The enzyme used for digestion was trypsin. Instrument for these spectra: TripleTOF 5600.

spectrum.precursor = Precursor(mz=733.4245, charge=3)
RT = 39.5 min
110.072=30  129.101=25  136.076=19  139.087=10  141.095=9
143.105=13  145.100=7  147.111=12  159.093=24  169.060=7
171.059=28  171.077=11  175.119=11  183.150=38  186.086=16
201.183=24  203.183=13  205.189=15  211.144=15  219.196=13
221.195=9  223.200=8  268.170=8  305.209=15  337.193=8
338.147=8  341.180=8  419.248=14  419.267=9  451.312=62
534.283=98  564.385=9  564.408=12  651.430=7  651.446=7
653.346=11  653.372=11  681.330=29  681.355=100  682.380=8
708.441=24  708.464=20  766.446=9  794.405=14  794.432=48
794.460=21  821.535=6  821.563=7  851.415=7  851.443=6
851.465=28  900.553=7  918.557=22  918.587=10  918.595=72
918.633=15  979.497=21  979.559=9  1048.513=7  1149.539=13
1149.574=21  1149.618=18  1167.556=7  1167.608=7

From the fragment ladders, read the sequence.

Precursor: m/z 733.4245; charge: 3+; neutral mass: 2197.252 Da.

The y-ion series, read from the C-terminus, with a start of 19.018 (water plus a proton):
y1 451.312: +432.294 = K(+304.21)
y2 564.408: +113.096 = L/I
y3 651.430: +87.022 = S
y4 708.464: +57.034 = G
y5 821.535: +113.071 = L/I
y6 918.595: +97.060 = P
Spacing between the final y ion and MH+: 1279.66 = residues not identified by this step

b ladder, read from the N-terminal end, beginning with a proton (1.007):
b1 419.248: +418.241 = N with the terminal +304.21
b2 534.283: +115.035 = D
b3 681.355: +147.072 = F
b4 794.432: +113.077 = L/I
b5 851.465: +57.033 = G
b? 1167.608: +316.143 = possibly C(+57.02) + R

b 1167.608 plus y 918.595 differs from the neutral mass plus two protons by 113.06 = L/I

That gives (itraq8)-NDFLG[316.143]LPLGSLK(itraq8); these steps do not settle the rest. L stands for leucine or isoleucine, which have the same mass.

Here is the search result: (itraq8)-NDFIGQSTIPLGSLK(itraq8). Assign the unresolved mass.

Gap 316.143 -> QST (316.138)
Its calculated mass is 2197.257 Da, and the precursor gives 2197.252.

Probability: 0.99
Assignments:
183.150	internal IP-CO
186.086	internal GQ
211.144	internal IP
419.248	b1
451.312	y1
534.283	b2
564.408	y2
651.430	y3
653.346	a3
681.355	b3
708.464	y4
766.446	a4
794.432	b4
821.535	y5
851.465	b5
918.595	y6
979.497	b6
1149.574	b8-H2O
1167.608	b8